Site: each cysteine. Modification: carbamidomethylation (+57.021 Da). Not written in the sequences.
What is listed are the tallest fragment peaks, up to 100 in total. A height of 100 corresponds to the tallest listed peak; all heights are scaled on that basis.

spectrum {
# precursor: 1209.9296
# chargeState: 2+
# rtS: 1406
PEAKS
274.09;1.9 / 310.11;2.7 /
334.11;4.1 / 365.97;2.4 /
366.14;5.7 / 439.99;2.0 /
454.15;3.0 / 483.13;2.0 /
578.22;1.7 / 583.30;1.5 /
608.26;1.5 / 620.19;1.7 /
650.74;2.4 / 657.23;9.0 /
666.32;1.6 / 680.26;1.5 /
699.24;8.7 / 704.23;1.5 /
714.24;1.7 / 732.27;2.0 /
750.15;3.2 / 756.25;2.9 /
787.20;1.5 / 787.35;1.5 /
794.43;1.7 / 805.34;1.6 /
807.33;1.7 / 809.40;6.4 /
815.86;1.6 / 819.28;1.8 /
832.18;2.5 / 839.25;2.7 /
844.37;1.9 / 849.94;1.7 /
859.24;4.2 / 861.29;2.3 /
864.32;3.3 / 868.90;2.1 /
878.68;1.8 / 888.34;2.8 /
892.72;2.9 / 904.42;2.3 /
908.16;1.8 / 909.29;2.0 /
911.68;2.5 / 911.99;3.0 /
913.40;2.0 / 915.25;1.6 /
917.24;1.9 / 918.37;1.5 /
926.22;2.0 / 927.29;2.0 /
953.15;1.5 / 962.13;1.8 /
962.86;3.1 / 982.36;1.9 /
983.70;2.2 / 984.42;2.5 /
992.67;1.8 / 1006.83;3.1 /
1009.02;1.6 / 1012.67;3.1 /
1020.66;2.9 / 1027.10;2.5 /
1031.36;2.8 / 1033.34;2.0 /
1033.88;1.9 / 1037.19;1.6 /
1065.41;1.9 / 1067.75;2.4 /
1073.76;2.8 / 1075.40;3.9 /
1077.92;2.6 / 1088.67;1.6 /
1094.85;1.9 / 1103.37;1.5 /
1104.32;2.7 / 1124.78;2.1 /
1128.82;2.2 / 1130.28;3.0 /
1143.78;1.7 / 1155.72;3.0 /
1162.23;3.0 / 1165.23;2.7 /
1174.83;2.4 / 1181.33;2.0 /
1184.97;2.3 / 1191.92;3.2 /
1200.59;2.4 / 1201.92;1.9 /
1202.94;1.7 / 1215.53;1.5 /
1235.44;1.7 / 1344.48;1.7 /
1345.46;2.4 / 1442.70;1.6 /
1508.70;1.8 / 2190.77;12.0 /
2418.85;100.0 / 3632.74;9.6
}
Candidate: DLECDGEQQCSDGSDEAECSK, 90%
Modified residues: only the fixed ones | Monoisotopic mass: 2417.8530 Da | Error: -3.4 ppm | Explained intensity: 7% | Bond coverage: 6 of 20 | Protein: Low-density lipoprotein receptor-related protein 11 (LOC113079037, A0A6P6NCM5) | Location: 340-360 | Precursor neutral mass: 2417.845 Da
Fragment matches: 982.36 [y9] | 1344.48 [y12 +CSD] | 1031.36 [y18^2] | 2190.77 [y19 +E] | 819.28 [b7] | 1075.40 [b9 +QQ] | 1235.44 [b10 +C]

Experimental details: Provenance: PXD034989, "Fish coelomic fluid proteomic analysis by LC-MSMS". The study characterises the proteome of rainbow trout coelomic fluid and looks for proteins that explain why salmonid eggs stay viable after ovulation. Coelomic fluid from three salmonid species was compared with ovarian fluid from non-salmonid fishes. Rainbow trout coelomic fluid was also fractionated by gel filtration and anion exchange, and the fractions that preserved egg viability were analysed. Proteins were cut into peptides with trypsin. Instrument of acquisition: timsTOF Pro.